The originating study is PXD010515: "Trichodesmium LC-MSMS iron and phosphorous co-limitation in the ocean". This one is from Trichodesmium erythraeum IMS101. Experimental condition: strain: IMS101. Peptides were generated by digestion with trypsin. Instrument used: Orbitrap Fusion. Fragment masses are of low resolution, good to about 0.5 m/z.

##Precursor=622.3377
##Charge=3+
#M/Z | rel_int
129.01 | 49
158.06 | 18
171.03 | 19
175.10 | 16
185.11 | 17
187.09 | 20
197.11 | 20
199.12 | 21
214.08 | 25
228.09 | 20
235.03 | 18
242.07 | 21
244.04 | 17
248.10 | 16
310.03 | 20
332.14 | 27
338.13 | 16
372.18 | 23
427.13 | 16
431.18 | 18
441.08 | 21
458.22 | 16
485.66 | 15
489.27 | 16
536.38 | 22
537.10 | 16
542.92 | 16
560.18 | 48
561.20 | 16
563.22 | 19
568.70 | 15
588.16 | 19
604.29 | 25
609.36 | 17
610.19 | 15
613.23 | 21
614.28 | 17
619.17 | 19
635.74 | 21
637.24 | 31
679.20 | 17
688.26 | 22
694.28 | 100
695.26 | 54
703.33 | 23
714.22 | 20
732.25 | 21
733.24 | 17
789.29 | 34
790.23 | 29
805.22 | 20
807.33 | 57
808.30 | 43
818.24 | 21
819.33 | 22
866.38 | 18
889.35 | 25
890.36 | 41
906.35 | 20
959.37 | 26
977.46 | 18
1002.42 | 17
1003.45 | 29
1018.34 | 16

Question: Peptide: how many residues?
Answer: It has 18 residues.

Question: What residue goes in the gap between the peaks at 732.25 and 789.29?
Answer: Difference 57.04, in line with glycine (G) (residue mass 57.02).

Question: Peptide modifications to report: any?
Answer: Yes, the following: oxidation on M1.

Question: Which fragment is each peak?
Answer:
- y3 +GQK, 332.14
- y6 +TGF, 637.24
- y7 +G, 694.28
- y8 +I, 807.33
- y9 +V, 906.35
- y10 +A, 977.46
- y10++, 489.27
- b5, 619.17
- b5++, 310.03
- b6 +I, 732.25
- b7 +G, 789.29
- b9 +VA, 959.37
- y1-H2O, 129.01
- y9-NH3, 889.35
- a2, 248.10
- y7 iso1, 695.26

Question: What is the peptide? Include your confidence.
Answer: M[+15.9949]KNQTIGVAVIGTGFGQK (prob. 0.99)

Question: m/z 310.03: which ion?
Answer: Identity of m/z 310.03: b5++ - the first 5 residues (MKNQT), charge 2+.

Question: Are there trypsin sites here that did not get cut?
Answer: The number of missed sites is 1: after K2.